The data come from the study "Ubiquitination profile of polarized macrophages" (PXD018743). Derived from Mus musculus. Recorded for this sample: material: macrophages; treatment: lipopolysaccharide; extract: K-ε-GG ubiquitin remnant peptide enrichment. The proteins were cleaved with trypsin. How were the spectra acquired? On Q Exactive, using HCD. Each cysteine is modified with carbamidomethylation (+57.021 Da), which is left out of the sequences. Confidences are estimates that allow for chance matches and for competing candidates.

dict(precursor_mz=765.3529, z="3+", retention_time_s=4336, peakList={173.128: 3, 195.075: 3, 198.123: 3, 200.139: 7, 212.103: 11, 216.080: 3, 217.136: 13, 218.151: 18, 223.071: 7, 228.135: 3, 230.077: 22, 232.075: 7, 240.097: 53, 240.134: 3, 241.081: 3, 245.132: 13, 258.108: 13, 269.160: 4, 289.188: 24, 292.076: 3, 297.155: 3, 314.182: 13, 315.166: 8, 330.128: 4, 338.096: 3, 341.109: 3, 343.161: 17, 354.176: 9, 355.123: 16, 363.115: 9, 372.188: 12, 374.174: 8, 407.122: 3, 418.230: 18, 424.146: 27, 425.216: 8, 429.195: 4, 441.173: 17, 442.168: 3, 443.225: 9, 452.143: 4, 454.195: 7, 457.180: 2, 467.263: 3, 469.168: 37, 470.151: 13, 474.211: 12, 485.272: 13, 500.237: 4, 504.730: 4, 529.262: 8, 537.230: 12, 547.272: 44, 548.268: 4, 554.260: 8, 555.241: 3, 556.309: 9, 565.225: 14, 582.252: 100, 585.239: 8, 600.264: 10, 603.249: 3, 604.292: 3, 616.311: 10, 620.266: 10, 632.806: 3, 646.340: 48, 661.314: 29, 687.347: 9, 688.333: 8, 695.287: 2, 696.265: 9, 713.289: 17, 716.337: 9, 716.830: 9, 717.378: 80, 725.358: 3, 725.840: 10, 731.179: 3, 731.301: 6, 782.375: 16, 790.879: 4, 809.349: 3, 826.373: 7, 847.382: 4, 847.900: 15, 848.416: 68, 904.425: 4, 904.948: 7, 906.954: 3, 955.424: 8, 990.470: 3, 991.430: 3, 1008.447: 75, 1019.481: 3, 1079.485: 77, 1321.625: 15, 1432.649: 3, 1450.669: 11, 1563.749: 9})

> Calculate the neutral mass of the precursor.
Neutral mass: 2293.037 Da; formula: (m/z − 1.00728) × 3.

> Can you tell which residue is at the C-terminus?
Lysine, i.e. K.

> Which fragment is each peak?
200.14 is y2-H2O+, 217.14 is internal-LM-CO, 218.15 is y2+, 228.14 is internal-NL, 230.08 is internal-DN, 232.08 is internal-AC, 240.10 is b2-H2O+, 241.08 is b2-NH3+, 245.13 is internal-LM, 258.11 is b2+, 289.19 is y3+, 292.08 is internal-CM, 314.18 is internal-K[GG]A, 315.17 is y6-NH3++, 330.13 is internal-EEA, 343.16 is internal-DNL, 354.18 is internal-EK[GG]-H2O, 355.12 is b3-H2O+, 363.12 is internal-ACM, 372.19 is internal-EK[GG], 374.17 is internal-MLE, 418.23 is y4+, 425.22 is internal-EK[GG]A-H2O, 429.20 is internal-AVEE, 443.23 is internal-EK[GG]A, 467.26 is internal-LEK[GG]-H2O, 469.17 is b4-H2O+, 470.15 is b4-NH3+, 474.21 is internal-K[GG]AC, 485.27 is internal-LEK[GG], 504.73 is y9++, 529.26 is y5-H2O+, 547.27 is y5+, 556.31 is internal-LEK[GG]A, 582.25 is b5-H2O+, 600.26 is b5+, 616.31 is internal-MLEK[GG], 646.34 is y6+, 661.31 is y11++, 713.29 is b6-H2O+, 716.83 is y12-H2O++, 717.38 is y7+, 725.84 is y12++, 731.30 is b6+, 782.38 is y13++, 826.37 is b7-H2O+, 847.90 is y14++, 848.42 is y8+, 955.42 is b8-H2O+, 991.43 is y9-NH3+, 1008.45 is y9+, 1079.49 is y10+, 1321.63 is y11+, 1432.65 is y12-H2O+, 1450.67 is y12+, 1563.75 is y13+

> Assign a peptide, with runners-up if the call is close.
EQDNLMLEK[GG]ACMAVEEAAK - 0.99

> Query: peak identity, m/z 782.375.
m/z 782.375 is y13++: the last 13 residues (LEKACMAVEEAAK), charge 2+.

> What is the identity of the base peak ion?
The signal at m/z 582.252 corresponds to b5-H2O+, namely the first 5 residues (EQDNL), charge 1+ after loss of water.